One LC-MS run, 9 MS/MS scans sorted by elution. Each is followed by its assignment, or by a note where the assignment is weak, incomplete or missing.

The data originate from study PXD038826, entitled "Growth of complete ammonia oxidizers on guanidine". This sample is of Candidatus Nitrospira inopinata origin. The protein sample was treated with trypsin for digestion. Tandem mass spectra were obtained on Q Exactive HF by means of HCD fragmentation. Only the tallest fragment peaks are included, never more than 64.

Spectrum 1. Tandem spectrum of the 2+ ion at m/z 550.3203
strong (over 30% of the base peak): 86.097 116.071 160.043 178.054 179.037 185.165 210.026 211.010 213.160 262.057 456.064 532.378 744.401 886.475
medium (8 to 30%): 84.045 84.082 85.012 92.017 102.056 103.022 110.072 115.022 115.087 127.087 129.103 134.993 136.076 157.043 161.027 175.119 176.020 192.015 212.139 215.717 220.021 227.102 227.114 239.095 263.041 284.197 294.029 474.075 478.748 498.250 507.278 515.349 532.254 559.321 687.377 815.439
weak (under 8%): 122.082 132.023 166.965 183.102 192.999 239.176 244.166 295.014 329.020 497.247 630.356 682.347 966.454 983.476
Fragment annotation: 175.12: y1 | 559.32: y5 | 630.36: y6 | 687.38: y7 | 744.40: y8 | 815.44: y9 | 886.48: y10 | 213.16: b2 | 284.20: b3 | 185.17: a2 | 86.10: immonium L/I
Assignment: LVAAGGAPVTSR isolated at M+1 - high, 99%

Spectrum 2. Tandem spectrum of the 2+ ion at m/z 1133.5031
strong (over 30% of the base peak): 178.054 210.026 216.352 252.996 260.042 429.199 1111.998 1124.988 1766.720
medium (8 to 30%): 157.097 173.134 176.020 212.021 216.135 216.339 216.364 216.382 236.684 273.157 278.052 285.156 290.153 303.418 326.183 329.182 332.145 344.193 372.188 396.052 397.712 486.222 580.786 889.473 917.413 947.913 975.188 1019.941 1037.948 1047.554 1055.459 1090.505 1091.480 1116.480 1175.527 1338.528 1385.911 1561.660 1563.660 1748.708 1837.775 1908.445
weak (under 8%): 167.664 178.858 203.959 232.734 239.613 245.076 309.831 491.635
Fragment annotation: 332.15: y3 | 429.20: y4 | 486.22: y5 | 917.41: y9 | 1091.48: y11 | 1766.72: y18 | 947.91: y19^2 | 1019.94: y21^2 | 1055.46: y22^2 | 157.10: b1 | 285.16: b3 | 372.19: b4 | 1175.53: b12 | 1748.71: y18-H2O | 344.19: a4 | 1124.99: p-NH3^2 | 273.16: int GSK
Assignment: (+43.01)-LAGSKPSSSSDDSSSKESGPPSE - low, 40%; or anything else - low, 60%

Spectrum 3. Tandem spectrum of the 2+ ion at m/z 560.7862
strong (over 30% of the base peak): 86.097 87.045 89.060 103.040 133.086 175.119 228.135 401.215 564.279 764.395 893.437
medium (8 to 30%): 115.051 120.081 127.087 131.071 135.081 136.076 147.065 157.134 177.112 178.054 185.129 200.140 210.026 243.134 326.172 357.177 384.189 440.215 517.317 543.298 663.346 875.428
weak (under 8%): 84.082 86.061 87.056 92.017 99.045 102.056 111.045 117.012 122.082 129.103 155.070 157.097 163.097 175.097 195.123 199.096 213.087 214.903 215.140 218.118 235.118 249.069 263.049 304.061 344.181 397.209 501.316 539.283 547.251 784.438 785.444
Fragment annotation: 175.12: y1 | 401.22: y3 | 564.28: y4 | 663.35: y5 | 764.40: y6 | 893.44: y7 | 115.05: b1 | 228.14: b2 | 357.18: b3 | 384.19: y3-NH3 | 547.25: y4-NH3 | 875.43: y7-H2O | 440.22: b4-H2O | 539.28: b5-H2O | 87.06: a1 | 200.14: a2 | 215.14: int IE-CO | 243.13: int IE | 326.17: int IET-H2O | 344.18: int IET | 86.10: immonium L/I | 102.06: immonium E | 136.08: immonium Y
Assignment: (+43.01)-AIETVYPER - fairly high, 85%; or anything else - very low, 15%

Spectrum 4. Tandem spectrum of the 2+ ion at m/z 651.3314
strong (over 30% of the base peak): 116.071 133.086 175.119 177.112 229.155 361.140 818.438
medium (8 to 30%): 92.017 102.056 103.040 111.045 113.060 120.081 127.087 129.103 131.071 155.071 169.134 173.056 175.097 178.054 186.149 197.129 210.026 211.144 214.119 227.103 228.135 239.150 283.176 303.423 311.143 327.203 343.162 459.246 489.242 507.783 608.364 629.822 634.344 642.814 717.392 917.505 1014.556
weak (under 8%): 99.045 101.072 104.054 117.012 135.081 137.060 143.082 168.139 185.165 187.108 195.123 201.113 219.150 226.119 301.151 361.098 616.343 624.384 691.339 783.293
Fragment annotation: 175.12: y1 | 616.34: y5 | 717.39: y6 | 818.44: y7 | 917.51: y8 | 1014.56: y9 | 507.78: y9^2 | 173.06: b2 | 102.06: immonium E
Assignment: GDNPVTTNVVER isolated at M+1 - fairly high, 90%

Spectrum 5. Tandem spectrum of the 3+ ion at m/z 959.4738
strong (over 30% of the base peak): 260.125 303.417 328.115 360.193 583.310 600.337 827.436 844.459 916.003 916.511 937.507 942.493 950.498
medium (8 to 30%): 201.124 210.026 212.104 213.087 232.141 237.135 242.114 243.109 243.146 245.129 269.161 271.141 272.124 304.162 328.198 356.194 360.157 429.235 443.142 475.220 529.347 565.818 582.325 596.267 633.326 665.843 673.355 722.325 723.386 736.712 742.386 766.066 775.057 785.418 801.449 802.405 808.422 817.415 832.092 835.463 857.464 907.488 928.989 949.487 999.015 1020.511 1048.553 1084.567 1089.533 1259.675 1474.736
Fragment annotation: no assignments
Assignment: no reliable match

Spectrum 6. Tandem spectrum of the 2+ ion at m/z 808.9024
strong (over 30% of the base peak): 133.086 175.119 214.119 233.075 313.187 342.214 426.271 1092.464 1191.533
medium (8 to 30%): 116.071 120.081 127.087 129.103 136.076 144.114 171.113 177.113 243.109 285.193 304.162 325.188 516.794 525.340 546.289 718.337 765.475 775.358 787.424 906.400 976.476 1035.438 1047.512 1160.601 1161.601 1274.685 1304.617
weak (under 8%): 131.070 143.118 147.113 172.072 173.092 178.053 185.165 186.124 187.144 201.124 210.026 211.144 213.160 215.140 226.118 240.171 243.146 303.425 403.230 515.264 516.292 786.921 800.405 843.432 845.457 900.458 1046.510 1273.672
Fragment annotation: 175.12: y1 | 304.16: y2 | 546.29: y4 | 718.34: y6 | 775.36: y7 | 906.40: y8 | 1035.44: y9 | 1092.46: y10 | 1191.53: y11 | 1304.62: y12 | 214.12: b2 | 313.19: b3 | 426.27: b4 | 525.34: b5 | 186.12: a2 | 285.19: a3 | 185.17: int VI-CO | 213.16: int VI
Assignment: (+43.01)-AVVIVGEMGGDLEER - fairly high, 90%

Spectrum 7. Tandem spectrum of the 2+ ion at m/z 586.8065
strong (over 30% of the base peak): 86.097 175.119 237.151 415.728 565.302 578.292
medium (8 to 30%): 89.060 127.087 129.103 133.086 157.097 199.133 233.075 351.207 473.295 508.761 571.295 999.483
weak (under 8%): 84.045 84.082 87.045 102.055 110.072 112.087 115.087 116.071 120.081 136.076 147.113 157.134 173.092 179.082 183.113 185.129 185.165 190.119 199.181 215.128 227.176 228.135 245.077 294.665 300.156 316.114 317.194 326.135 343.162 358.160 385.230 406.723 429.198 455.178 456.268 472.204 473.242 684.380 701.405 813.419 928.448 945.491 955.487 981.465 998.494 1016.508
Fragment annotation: 175.12: y1 | 473.30: y4 | 294.67: y5^2 | 701.41: y6 | 351.21: y6^2 | 415.73: y7^2 | 473.24: y8^2 | 1016.51: y9 | 508.76: y9^2 | 157.10: b1 | 228.14: b2 | 343.16: b3 | 472.20: b4 | 998.49: b9 | 385.23: y3-NH3 | 456.27: y4-NH3 | 571.30: y5-NH3 | 684.38: y6-NH3 | 813.42: y7-NH3 | 406.72: y7-H2O^2 | 928.45: y8-NH3 | 999.48: y9-NH3 | 981.47: b9-NH3 | 129.10: a1 | 578.29: p-NH3^2 | 245.08: int DE | 300.16: int LDA | 316.11: int ADE | 358.16: int DEL | 429.20: int ADEL | 84.05: immonium E-H2O | 86.10: immonium L/I | 102.06: immonium E | 112.09: immonium R-NH3
Assignment: (+43.01)-LADELDAARR - medium, 80%; or anything else - very low, 20%

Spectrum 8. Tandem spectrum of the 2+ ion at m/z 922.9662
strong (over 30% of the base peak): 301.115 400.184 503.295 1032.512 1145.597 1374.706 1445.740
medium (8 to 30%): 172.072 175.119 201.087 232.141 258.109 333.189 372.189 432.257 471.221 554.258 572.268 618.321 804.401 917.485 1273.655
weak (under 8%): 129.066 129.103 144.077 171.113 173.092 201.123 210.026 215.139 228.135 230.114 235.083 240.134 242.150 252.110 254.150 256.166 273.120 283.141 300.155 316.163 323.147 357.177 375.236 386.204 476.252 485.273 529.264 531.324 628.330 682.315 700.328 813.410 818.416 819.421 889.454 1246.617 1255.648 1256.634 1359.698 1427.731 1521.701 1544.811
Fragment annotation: 175.12: y1 | 232.14: y2 | 333.19: y3 | 432.26: y4 | 503.30: y5 | 618.32: y6 | 804.40: y7 | 917.49: y8 | 1032.51: y9 | 1145.60: y10 | 1273.66: y11 | 1374.71: y12 | 1445.74: y13 | 1544.81: y14 | 172.07: b2 | 301.12: b3 | 400.18: b4 | 471.22: b5 | 572.27: b6 | 700.33: b7 | 813.41: b8 | 316.16: y3-NH3 | 1255.65: y11-H2O | 1256.63: y11-NH3 | 628.33: y11-H2O^2 | 1427.73: y13-H2O | 554.26: b6-H2O | 682.32: b7-H2O | 144.08: a2 | 273.12: a3 | 372.19: a4 | 171.11: int VA | 173.09: int AT | 201.09: int AE | 201.12: int VT | 230.11: int TQ | 242.15: int QI | 300.16: int AEV | 357.18: int QID
Assignment: (+43.01)-GAEVATQIDLWDAVTGR - fairly high, 85%; or anything else - very low, 15%

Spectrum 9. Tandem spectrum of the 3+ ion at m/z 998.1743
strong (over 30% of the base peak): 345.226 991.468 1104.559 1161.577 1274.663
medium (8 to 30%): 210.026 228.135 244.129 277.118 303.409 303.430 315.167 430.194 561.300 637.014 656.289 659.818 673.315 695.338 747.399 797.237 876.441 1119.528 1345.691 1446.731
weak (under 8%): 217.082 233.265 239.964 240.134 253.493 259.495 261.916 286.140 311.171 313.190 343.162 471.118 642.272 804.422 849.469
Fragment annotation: 345.23: y3 | 561.30: y5 | 747.40: y7 | 876.44: y8 | 991.47: y9 | 1104.56: y10 | 1161.58: y11 | 1274.66: y12 | 1345.69: y13 | 1446.73: y14 | 315.17: b3 | 430.19: b4 | 673.32: b7 | 1119.53: b11 | 656.29: b7-NH3 | 217.08: int ES | 228.14: int NL | 244.13: int SGV | 277.12: int FE | 286.14: int GLD | 343.16: int NLD
Assignment: SNLDSGVFEAVQAAGVTALGLDESVTDGIR isolated at M+1 - fairly high, 90%